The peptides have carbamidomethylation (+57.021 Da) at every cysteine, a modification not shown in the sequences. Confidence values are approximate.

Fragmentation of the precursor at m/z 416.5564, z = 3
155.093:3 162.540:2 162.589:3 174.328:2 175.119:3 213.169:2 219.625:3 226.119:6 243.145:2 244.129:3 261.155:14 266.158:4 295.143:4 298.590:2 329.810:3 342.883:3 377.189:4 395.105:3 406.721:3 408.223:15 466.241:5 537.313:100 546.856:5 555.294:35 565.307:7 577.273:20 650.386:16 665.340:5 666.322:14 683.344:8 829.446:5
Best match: HKEAVQFFNK - 0.99
Chemical formula: C58H86N16O15; Theoretical neutral mass: 1246.6459 Da; Precursor mass error: +1.2 ppm; Share of listed intensity explained: 69%; Bonds covered: 6 of 9; Observed mass: 1246.647 Da; Residues the ladder does not order: H1-K2, E3-A4, N9-K10
What each peak is:
| m/z | ion |
|---|---|
| 261.155 | y2 |
| 408.223 | y3 |
| 555.294 | y4 |
| 683.344 | y5 |
| 266.158 | b2 |
| 466.241 | b4 |
| 565.307 | b5 |
| 243.145 | y2-H2O |
| 244.129 | y2-NH3 |
| 666.322 | y5-NH3 |
| 377.189 | b3-H2O |
| 537.313 | a5 |

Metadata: This one is from Carassius carassius. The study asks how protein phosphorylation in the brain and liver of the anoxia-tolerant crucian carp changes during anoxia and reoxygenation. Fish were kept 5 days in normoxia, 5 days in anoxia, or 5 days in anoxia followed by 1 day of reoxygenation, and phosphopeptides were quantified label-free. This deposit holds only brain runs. The sample: material: brain; extract: phosphopeptides (TiO2 enrichment). The digesting enzyme was trypsin. Spectra were acquired on Q Exactive.